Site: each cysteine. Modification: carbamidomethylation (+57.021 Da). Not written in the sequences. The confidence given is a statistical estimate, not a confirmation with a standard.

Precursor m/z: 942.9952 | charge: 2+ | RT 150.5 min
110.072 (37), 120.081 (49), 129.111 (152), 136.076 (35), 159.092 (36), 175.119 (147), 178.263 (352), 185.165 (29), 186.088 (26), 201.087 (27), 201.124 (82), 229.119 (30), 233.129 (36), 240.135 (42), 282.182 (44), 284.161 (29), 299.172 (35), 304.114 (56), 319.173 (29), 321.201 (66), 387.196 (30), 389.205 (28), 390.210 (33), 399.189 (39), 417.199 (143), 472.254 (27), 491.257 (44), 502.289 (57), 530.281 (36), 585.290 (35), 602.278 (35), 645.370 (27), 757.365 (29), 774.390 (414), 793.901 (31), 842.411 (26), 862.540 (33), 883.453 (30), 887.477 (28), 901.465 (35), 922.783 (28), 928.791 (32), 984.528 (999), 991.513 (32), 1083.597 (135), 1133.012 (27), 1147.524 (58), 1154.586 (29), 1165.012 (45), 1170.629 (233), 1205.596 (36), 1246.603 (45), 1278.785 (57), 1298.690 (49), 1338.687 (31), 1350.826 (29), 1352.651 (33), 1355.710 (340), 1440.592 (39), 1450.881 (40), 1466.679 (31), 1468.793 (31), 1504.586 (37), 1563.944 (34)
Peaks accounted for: 175.12 is y1, 319.17 is y3, 390.21 is y4, 491.26 is y5, 774.39 is y7, 887.48 is y8, 984.53 is y9, 1083.60 is y10, 1170.63 is y11, 1298.69 is y12, 1355.71 is y13, 1468.79 is y14, 201.12 is b2, 417.20 is b4, 530.28 is b5, 901.47 is b9, 757.37 is y7-NH3, 1338.69 is y13-NH3, 284.16 is b3-H2O, 399.19 is b4-H2O, 883.45 is b9-H2O, 389.21 is a4, 502.29 is a5, 186.09 is int. GQ, 229.12 is int. DI, 299.17 is int. IGQ, 304.11 is int. STD, 159.09 is imm. W
ID: ISTDIGQSVPIPWTASGR, probability 0.99
Elemental formula: C83H133N23O27; Error: +0.9 ppm; Share of listed intensity explained: 65%; Bond coverage: 13 of 17; Protein: Probable transcriptional regulator protein, IclR family (RHE_PC00170, Q2K1L6); Protein positions: 166-183; Observed mass: 1883.976 Da

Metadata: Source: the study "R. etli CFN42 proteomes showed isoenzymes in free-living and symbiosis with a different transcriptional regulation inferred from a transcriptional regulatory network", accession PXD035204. Organism: Rhizobium etli CFN 42. Conditions of this sample: strain: CFN42; material: free-living cells; setting: free-living culture; time: 6 h growth; medium: minimal medium with ammonium chloride and succinate. Enzyme: trypsin. Which instrument and fragmentation? LTQ and HCD.